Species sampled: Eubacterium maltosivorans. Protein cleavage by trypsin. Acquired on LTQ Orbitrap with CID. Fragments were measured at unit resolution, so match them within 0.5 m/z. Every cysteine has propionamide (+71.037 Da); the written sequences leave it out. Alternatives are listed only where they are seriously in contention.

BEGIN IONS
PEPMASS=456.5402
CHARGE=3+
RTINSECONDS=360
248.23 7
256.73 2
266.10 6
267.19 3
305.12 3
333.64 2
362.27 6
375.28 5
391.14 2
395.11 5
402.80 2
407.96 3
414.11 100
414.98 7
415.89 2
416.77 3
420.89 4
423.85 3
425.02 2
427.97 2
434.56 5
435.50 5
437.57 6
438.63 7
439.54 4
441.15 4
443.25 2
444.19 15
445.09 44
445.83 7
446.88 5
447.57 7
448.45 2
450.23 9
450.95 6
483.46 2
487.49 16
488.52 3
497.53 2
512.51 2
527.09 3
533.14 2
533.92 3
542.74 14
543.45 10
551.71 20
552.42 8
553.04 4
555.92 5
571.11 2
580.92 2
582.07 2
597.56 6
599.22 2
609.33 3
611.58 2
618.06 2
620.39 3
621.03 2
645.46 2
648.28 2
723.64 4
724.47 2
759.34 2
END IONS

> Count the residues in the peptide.
13 amino acid residues.

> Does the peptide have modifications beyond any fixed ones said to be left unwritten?
The answer is no.

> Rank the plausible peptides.
GAHESYGGPHAER
Estimated confidence: 0.99
Competing matches: n/a

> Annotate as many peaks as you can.
266.10: b3, 375.28: y3, 395.11: b4, 414.11: y11 3+, 444.19: y8 2+, 487.49: y9 2+, 542.74: y10-H2O 2+, 551.71: y10 2+, 609.33: y5

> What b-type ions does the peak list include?
b3 and b4.

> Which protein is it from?
Riboflavin biosynthesis protein RibD (ribD, A0A4P9C585), residues 41 to 53.

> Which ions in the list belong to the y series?
y3, y5, y8, y9, y10 and y11.